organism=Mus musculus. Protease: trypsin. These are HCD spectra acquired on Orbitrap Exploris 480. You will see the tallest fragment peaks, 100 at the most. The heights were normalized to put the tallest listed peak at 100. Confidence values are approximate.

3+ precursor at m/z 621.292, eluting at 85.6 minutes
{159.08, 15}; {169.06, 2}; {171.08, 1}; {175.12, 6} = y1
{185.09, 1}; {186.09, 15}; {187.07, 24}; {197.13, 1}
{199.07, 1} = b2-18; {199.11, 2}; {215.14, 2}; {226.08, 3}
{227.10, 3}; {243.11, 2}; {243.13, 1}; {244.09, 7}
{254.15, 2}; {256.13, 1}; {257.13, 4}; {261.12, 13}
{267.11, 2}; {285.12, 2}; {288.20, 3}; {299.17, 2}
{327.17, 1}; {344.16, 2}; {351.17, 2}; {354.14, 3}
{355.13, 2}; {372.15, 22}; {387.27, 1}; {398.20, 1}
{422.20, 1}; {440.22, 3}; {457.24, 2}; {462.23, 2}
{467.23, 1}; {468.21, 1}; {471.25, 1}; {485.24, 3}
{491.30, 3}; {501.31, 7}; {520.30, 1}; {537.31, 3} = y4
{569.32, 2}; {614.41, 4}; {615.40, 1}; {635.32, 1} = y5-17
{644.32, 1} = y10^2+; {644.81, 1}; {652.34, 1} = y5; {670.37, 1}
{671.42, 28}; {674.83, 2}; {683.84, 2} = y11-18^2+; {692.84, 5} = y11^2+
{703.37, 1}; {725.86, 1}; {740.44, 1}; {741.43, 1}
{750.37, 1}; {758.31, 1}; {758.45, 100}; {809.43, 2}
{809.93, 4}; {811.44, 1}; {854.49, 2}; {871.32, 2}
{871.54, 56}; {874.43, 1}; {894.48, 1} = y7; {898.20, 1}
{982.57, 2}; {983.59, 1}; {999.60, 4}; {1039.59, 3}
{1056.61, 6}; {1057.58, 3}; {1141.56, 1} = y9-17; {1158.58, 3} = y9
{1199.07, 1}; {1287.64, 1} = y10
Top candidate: ESFNPETYELDKSFR - 0.90
Modifications: none | Intensity explained: 6% | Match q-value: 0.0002 | Protein match: Selenide, water dikinase 1 (Sephs1, Q8BH69) | Organism: Mus musculus | Neutral mass: 1860.854 Da | Stretches of unproven order: E1-N4, T7-Y8, E9-L10, K12-F14
Further peaks fit a co-eluting peptide: DAGQISGLNVLR/2 at m/z 621.84, with b2 187.07, b3 244.09, y2 288.20, b4 372.15, y3 387.27, b5 485.24, y4 501.31, y6 671.42, y7 758.45, y8 871.54, y9 999.60, y10 1056.61